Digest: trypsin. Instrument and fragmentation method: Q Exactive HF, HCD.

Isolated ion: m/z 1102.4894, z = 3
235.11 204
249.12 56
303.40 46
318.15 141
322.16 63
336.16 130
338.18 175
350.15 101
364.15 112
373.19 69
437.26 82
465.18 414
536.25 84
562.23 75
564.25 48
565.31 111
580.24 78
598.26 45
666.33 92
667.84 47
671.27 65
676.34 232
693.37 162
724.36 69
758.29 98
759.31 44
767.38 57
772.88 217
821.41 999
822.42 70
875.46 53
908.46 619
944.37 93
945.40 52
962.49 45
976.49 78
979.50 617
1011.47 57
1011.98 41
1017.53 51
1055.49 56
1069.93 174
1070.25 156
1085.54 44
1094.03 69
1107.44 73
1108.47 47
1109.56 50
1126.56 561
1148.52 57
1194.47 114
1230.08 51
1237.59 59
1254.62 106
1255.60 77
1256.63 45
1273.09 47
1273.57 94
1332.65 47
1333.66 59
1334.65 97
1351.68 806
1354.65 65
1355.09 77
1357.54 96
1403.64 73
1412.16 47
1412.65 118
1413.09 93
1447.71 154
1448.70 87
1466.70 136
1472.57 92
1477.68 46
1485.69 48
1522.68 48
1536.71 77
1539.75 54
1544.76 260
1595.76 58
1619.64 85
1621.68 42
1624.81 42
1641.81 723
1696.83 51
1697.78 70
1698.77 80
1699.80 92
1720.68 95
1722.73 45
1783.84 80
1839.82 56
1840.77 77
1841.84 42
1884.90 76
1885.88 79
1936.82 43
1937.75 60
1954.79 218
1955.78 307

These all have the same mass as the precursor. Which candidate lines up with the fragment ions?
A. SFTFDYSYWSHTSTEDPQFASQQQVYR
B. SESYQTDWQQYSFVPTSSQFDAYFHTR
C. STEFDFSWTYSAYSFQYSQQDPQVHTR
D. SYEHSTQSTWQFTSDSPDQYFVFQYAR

Result: A, SFTFDYSYWSHTSTEDPQFASQQQVYR.

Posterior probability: 99%
Peak labels:
* 338.18 = y(2)
* 437.26 = y(3)
* 565.31 = y(4)
* 693.37 = y(5)
* 821.41 = y(6)
* 908.46 = y(7)
* 979.50 = y(8)
* 1126.56 = y(9)
* 1254.62 = y(10)
* 1351.68 = y(11)
* 676.34 = y(11)^2
* 1466.70 = y(12)
* 1595.76 = y(13)
* 1696.83 = y(14)
* 1783.84 = y(15)
* 1884.90 = y(16)
* 1011.47 = y(17)^2
* 1273.09 = y(21)^2
* 235.11 = b(2)
* 336.16 = b(3)
* 598.26 = b(5)
* 1954.79 = b(16)
* 962.49 = y(8)-NH3
* 1109.56 = y(9)-NH3
* 1237.59 = y(10)-NH3
* 1333.66 = y(11)-H2O
* 1334.65 = y(11)-NH3
* 667.84 = y(11)-NH3^2
* 1448.70 = y(12)-H2O
* 318.15 = b(3)-H2O
* 580.24 = b(5)-H2O
* 249.12 = int(FT)
* 322.16 = int(YW-CO)
* 350.15 = int(YW)
* 364.15 = int(TFD)
* 373.19 = int(PQF)